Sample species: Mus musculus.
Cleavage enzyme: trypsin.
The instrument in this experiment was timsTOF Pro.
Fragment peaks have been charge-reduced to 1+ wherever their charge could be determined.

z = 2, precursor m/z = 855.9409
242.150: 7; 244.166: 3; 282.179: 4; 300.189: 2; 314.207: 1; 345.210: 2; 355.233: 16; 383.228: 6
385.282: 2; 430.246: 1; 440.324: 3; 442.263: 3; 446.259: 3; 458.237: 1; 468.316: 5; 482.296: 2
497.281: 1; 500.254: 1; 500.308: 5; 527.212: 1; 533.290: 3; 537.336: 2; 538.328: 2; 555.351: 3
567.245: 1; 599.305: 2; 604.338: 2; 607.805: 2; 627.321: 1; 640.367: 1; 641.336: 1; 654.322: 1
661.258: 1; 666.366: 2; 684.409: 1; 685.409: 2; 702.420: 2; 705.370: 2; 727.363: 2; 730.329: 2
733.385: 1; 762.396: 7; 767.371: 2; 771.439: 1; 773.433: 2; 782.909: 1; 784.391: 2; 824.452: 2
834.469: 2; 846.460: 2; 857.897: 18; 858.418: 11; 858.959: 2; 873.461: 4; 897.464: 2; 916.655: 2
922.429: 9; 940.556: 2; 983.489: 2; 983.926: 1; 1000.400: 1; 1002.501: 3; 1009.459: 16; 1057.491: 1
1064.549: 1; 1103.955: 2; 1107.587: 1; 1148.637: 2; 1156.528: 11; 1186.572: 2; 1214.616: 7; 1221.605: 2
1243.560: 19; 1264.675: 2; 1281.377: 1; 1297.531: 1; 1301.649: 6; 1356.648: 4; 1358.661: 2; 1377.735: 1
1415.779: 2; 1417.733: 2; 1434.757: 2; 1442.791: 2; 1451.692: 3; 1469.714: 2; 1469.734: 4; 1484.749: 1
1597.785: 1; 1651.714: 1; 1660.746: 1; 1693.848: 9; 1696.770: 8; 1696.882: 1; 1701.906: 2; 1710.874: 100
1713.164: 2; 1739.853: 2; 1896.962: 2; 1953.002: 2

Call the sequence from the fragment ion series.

The precursor ion at m/z 855.9409 carries charge 2+, so its neutral mass is 1709.867 Da.

y ladder (C-terminus first), start = water + proton (19.018):
y2 244.166: +225.148 = a mass that would fit K + P
y3 345.210: +101.044 = T
y4 446.259: +101.049 = T
y5 533.290: +87.031 = S
y6 604.338: +71.048 = A
y7 705.370: +101.032 = T
y8 762.396: +57.026 = G
y9 922.429: +160.033 = C(+57.02)
y10 1009.459: +87.030 = S
y11 1156.528: +147.069 = F
y12 1243.560: +87.032 = S
y13 1356.648: +113.088 = L/I
y14 1469.734: +113.086 = L/I
y15 1597.785: +128.051 = Q
Between the last y ion and the whole peptide (MH+): 113.09 = L/I

The b ions, taken from the N-terminus, build up from a proton (1.007):
b2 242.150: +241.143 = a mass that would fit L/I + Q
b3 355.233: +113.083 = L/I
b4 468.316: +113.083 = L/I
b5 555.351: +87.035 = S
b6 702.420: +147.069 = F

Partial sequence: LQLLSFSC[Carbamidomethyl]GTASTT[gap 225.148]. I and L are not distinguished.

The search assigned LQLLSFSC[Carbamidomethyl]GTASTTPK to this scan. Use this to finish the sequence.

225.148 Da is PK, whose residues add up to 225.148.
The whole peptide comes to 1709.866 Da, against 1709.867 measured.

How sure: almost certain, 99%
Peak identities: 244.166 = y2 | 345.210 = y3 | 446.259 = y4 | 533.290 = y5 | 604.338 = y6 | 705.370 = y7 | 762.396 = y8 | 922.429 = y9 | 1009.459 = y10 | 1156.528 = y11 | 1243.560 = y12 | 1356.648 = y13 | 1469.734 = y14 | 1597.785 = y15 | 242.150 = b2 | 355.233 = b3 | 468.316 = b4 | 555.351 = b5 | 702.420 = b6 | 537.336 = b5-H2O | 538.328 = b5-NH3 | 684.409 = b6-H2O | 771.439 = b7-H2O | 440.324 = a4 | 1710.874 = p | 314.207 = internal LLS | 442.263 = internal QLLS